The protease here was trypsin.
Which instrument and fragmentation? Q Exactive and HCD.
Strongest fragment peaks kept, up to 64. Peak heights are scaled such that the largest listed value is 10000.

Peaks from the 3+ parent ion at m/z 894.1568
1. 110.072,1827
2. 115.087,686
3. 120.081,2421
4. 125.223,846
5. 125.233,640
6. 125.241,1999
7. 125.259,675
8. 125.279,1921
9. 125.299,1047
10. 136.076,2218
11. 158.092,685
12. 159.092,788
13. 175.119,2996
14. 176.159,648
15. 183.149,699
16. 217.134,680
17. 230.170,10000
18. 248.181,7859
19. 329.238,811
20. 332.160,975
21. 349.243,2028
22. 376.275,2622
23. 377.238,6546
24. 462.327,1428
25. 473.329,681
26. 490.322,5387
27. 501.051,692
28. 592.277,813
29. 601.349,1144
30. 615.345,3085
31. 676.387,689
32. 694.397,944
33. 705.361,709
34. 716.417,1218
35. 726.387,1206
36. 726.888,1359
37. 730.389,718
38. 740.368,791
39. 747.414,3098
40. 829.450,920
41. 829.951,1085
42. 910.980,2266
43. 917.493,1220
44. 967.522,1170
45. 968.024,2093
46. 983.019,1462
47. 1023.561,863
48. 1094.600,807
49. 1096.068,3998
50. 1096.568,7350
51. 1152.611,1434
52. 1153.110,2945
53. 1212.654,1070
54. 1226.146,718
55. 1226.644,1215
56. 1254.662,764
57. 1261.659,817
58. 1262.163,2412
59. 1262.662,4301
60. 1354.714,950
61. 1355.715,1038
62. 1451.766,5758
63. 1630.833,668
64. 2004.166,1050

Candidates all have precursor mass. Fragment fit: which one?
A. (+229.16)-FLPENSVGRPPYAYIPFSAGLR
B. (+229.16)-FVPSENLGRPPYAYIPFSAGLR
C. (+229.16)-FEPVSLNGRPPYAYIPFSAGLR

(+229.16)-FLPENSVGRPPYAYIPFSAGLR, labeled A. Matched b and y ions per candidate: 18 for A, 13 for B and 13 for C.

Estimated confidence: 0.99
Ion assignments: 230.170 (intact tag) | 1096.568 (y20++ isotope) | 377.238 (b1) | 1451.766 (y13) | 490.322 (b2) | 1096.068 (y20++) | 747.414 (y7) | 615.345 (b9++) | 175.119 (y1) | 1153.110 (y21++ isotope) | 120.081 (immonium F) | 910.980 (b14++) | 136.076 (immonium Y) | 968.024 (b15++ isotope) | 349.243 (a1) | 983.019 (y18++) | 1152.611 (y21++) | 462.327 (a2) | 726.888 (y13++ isotope) | 917.493 (b6) | 716.417 (b4) | 726.387 (y13++) | 967.522 (b15++) | 829.951 (b13++ isotope) | 1212.654 (b9-NH3) | 1355.715 (y12 isotope) | 332.160 (PYA internal) | 1354.714 (y12) | 829.450 (b13++) | 1023.561 (y9) | 592.277 (PPYAY internal) | 1094.600 (y10) | 730.389 (y7-NH3) | 705.361 (PPYAYI internal) | 158.092 (y1-NH3)